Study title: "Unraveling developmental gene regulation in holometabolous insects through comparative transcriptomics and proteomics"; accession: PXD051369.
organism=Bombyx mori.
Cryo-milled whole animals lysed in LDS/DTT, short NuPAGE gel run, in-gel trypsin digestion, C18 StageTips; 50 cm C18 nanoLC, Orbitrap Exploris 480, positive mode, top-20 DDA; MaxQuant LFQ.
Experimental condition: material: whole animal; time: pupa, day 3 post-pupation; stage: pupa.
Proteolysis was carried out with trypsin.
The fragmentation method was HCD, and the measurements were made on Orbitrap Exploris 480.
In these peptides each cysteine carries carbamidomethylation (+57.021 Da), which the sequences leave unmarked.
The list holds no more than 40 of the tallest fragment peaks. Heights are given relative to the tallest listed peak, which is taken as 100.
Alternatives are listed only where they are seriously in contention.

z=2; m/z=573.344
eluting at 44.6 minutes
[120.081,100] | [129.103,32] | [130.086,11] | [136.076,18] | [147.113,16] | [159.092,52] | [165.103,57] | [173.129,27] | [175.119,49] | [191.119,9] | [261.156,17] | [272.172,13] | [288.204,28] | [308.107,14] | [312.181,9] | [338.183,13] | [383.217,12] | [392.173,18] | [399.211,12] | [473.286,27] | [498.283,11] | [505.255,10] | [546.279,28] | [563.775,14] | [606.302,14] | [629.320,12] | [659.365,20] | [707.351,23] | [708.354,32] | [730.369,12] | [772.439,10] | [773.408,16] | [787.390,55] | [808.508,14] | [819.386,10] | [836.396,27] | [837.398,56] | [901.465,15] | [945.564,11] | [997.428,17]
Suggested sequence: TVHALHLLNK (confident, 98%)
Formula: C52H88N16O13
Calculated monoisotopic mass: 1144.6717 Da
Bond coverage: 5 of 9
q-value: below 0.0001
Precursor neutral mass: 1144.673 Da
Interpreted peaks:
129.103	y(1)-H2O
130.086	y(1)-NH3
147.113	y(1)
173.129	a(2)
261.156	y(2)
338.183	b(3)
473.286	y(8)++
659.365	b(6)
808.508	y(7)
945.564	y(8)
Probable co-eluting peptide: FCETTIGCR, 2+, precursor 572.25. Ions: y(1) 175.119, b(2) 308.107, y(3) 392.173, y(4) 505.255, y(5) 606.302, y(6) 707.351, y(7) 836.396